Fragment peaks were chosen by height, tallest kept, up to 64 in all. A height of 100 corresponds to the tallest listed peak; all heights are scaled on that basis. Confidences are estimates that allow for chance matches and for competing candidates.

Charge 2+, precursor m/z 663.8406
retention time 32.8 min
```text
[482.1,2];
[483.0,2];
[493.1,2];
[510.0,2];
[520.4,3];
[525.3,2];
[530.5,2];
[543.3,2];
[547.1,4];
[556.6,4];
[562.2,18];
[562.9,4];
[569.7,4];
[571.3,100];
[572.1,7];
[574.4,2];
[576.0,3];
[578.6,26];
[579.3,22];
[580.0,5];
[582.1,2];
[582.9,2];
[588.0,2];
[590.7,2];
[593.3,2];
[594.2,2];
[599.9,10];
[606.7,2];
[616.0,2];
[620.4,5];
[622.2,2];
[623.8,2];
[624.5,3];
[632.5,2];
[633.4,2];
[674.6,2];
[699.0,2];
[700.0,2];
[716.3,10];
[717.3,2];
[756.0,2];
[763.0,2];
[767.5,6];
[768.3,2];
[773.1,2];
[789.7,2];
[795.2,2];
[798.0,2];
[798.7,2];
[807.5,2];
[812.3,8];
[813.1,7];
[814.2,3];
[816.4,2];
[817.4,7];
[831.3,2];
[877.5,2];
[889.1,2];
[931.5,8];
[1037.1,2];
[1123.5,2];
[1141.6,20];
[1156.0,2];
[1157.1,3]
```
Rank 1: (cam)-GAPLNTPVTEDR
Chance of being right: 85%
PTMs: carbamidomethylation on the N-terminus
Chemical formula: C55H91N17O21
Calculated mass: 1325.6575 Da
Precursor mass error: +6.9 ppm
Explained intensity: 47%
Bond coverage: 5 of 11
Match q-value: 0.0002
Protein match: Electron transfer flavoprotein-ubiquinone oxidoreductase, mitochondrial (Etfdh, Q921G7)
Position in protein: 134-145
Residues whose order the peaks leave open: G1-A2, P3-L4, P7-V8, T9-R12
Marked peaks:
```text
[482.1,2] = n/a;
[483.0,2] = n/a;
[493.1,2] = b5-NH3;
[510.0,2] = n/a;
[520.4,3] = y4;
[525.3,2] = n/a;
[530.5,2] = n/a;
[543.3,2] = n/a;
[547.1,4] = n/a;
[556.6,4] = n/a;
[562.2,18] = y10-H2O++;
[562.9,4] = n/a;
[569.7,4] = n/a;
[571.3,100] = y10++;
[572.1,7] = n/a;
[574.4,2] = n/a;
[576.0,3] = n/a;
[578.6,26] = n/a;
[579.3,22] = n/a;
[580.0,5] = n/a;
[582.1,2] = n/a;
[582.9,2] = n/a;
[588.0,2] = n/a;
[590.7,2] = n/a;
[593.3,2] = n/a;
[594.2,2] = n/a;
[599.9,10] = n/a;
[606.7,2] = n/a;
[616.0,2] = n/a;
[620.4,5] = n/a;
[622.2,2] = n/a;
[623.8,2] = n/a;
[624.5,3] = n/a;
[632.5,2] = n/a;
[633.4,2] = n/a;
[674.6,2] = n/a;
[699.0,2] = n/a;
[700.0,2] = n/a;
[716.3,10] = y6;
[717.3,2] = y6 M+1;
[756.0,2] = n/a;
[763.0,2] = n/a;
[767.5,6] = n/a;
[768.3,2] = n/a;
[773.1,2] = n/a;
[789.7,2] = n/a;
[795.2,2] = n/a;
[798.0,2] = n/a;
[798.7,2] = n/a;
[807.5,2] = n/a;
[812.3,8] = n/a;
[813.1,7] = n/a;
[814.2,3] = n/a;
[816.4,2] = n/a;
[817.4,7] = y7;
[831.3,2] = n/a;
[877.5,2] = n/a;
[889.1,2] = n/a;
[931.5,8] = y8;
[1037.1,2] = n/a;
[1123.5,2] = n/a;
[1141.6,20] = y10;
[1156.0,2] = n/a;
[1157.1,3] = n/a
```

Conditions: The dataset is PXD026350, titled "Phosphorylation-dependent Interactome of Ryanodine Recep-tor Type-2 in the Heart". Sample source (organism): Mus musculus. Experimental condition: material: heart ventricle lysate. The peptides result from digestion with trypsin. Acquired on LTQ Orbitrap Discovery with CID. Fragment m/z values are accurate only to about 0.5.